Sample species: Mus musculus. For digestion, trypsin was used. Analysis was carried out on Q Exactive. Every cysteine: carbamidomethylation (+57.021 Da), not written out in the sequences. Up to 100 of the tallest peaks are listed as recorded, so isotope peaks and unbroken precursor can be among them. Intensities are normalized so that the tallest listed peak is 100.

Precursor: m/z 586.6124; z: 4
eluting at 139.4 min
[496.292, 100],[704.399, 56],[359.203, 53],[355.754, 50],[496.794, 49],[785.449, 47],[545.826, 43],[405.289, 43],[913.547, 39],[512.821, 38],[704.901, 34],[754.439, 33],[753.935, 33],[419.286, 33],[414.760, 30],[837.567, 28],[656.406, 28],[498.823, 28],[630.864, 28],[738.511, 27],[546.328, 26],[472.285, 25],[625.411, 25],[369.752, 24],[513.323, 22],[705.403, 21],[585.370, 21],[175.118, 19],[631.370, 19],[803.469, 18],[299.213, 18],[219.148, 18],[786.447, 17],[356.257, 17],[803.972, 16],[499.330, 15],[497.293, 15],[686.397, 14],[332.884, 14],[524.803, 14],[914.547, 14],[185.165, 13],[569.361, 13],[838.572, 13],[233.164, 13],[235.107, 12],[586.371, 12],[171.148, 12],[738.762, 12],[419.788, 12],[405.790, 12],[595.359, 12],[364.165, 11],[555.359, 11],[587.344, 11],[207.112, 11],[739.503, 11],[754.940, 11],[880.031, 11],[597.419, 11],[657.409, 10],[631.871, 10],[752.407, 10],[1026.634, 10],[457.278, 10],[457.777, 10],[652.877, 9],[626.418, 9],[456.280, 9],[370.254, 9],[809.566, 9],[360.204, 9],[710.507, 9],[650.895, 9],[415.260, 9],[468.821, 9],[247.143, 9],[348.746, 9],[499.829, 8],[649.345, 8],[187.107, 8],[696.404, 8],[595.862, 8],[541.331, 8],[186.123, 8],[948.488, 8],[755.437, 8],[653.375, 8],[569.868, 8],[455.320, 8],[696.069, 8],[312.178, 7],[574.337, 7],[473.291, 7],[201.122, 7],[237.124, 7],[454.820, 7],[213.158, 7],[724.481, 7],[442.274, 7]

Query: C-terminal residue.
R = arginine.

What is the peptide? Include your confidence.
GKRLGILVVFSFIKEAILPSR - 0.99

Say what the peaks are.
y12 2+ = 704.399 | y3 = 359.203 | y7 = 785.449 | y8 = 913.547 | y12 2+ M+1 = 704.901 | y13 2+ M+1 = 754.439 | y13 2+ = 753.935 | b8 2+ = 419.286 | b8 = 837.567 | y6 = 656.406 | y11 2+ = 630.864 | y4 = 472.285 | b6 = 625.411 | b7 2+ = 369.752 | y12 2+ M+2 = 705.403 | y1 = 175.118 | y11 2+ M+1 = 631.370 | y14 2+ = 803.469 | b4-H2O 2+ = 219.148 | y7 M+1 = 786.447 | y14 2+ M+1 = 803.972 | y8 M+1 = 914.547 | b8 M+1 = 838.572 | b8 2+ M+1 = 419.788 | y13 2+ M+2 = 754.940 | b16 2+ = 880.031 | a6 = 597.419 | y6 M+1 = 657.409 | y11 2+ M+2 = 631.871 | y9 = 1026.634 | y8 2+ = 457.278 | y8 2+ M+1 = 457.777 | b6 M+1 = 626.418 | b7 2+ M+1 = 370.254 | a8 = 809.566 | y3 M+1 = 360.204 | b12-NH3 2+ = 650.895 | b9 2+ = 468.821 | b2 = 186.123 | y13 2+ M+3 = 755.437 | y4 M+1 = 473.291